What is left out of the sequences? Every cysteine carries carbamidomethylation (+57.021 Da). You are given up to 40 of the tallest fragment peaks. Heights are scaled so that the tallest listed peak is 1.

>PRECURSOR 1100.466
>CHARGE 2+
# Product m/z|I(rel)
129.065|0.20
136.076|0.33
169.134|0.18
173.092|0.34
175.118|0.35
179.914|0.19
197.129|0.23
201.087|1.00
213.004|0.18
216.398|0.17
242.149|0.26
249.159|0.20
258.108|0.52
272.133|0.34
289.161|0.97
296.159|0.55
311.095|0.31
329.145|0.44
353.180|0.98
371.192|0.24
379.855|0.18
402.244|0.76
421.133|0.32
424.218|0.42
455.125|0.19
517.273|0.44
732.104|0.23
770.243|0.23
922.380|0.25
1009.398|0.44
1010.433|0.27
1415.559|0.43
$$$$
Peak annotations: y1 +R = 175.118 | y2 +N = 289.161 | y3 +I = 402.244 | y4 +D = 517.273 | y7 +CNM = 922.380 | b2 +EA = 201.087 | y2-17 = 272.133 | a2 = 173.092 | int(GAE) = 258.108 | immonium Y = 136.076
Putative peptide: EAVGAEVDEYQSCNMDINR, 85%
PTMs: only the fixed ones; Chemical formula: C88H138N26O36S2; Calculated mass: 2198.9208 Da; Matched intensity: 44%; Backbone bonds with an ion: 6 of 18; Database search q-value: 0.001; Protein: Carboxypeptidase (DASC09_019470, A0AAV5QJ30); Position in protein: 411-429; Observed mass: 2198.917 Da; Residues the ladder does not order: E1-A2, V3-S12, C13-M15

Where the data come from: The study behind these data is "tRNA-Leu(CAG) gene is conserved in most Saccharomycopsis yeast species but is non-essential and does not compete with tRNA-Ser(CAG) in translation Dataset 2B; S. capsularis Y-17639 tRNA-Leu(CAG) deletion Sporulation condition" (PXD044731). Sample species: Saccharomycopsis capsularis. Experimental condition: strain: NRRL Y-17639; genotype: tRNA-Leu(CAG) deletion; material: cells; treatment: sporulation condition; medium: YM agar; time: 24 days at 25 °C. Proteolysis: trypsin. Note that the instrument was Q Exactive. Fragment peaks have been charge-reduced to 1+ wherever their charge could be determined.